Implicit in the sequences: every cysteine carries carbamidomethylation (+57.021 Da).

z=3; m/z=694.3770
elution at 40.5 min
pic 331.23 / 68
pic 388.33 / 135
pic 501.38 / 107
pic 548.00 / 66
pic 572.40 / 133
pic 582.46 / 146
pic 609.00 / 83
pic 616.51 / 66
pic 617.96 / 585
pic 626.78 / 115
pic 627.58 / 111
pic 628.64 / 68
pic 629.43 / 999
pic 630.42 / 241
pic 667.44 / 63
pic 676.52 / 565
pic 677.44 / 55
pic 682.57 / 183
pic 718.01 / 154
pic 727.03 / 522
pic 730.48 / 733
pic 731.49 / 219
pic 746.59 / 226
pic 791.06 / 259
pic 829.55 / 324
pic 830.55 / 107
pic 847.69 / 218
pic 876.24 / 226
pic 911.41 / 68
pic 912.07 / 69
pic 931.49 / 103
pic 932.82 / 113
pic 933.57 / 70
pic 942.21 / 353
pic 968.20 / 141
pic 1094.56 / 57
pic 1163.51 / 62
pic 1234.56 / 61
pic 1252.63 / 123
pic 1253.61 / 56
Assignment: VVTSTQSDIYSAVTGAIGALK 0.99
Elemental formula: C91H153N23O32 | Precursor error: +1.9 ppm | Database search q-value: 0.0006 | Taxon: Mycobacterium tuberculosis | Order not fixed by the main ion series: T3-Q6, S7-I9, S11-A12
Marked peaks: 331.23 y3, 388.33 y4, 501.38 y5, 548.00 b10++, 572.40 y6, 582.46 b11-H2O++, 616.51 b6, 617.96 b12-H2O++, 626.78 b12++, 629.43 y7, 630.42 y7 isotope, 667.44 b13-H2O++, 676.52 b13++, 718.01 b14-H2O++, 727.03 b14++, 730.48 y8, 731.49 y8 isotope, 746.59 b15-H2O++, 791.06 b16++, 829.55 y9, 830.55 y9 isotope, 847.69 b17++, 876.24 b18++, 911.41 b19++, 931.49 b9, 942.21 y19++, 968.20 b20++, 1094.56 b10, 1163.51 b11-H2O, 1234.56 b12-H2O, 1252.63 b12, 1253.61 b12 isotope

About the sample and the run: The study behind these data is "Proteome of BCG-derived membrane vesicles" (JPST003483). The biological material was derived from Mycobacterium tuberculosis variant bovis BCG. Experimental condition: strain: BCG; material: membrane vesicles; extract: SDS-PAGE in-gel tryptic digest. Proteins were proteolysed with trypsin. MS used: LTQ Orbitrap Velos Pro. MS2 resolution: low (0.5 m/z tolerance).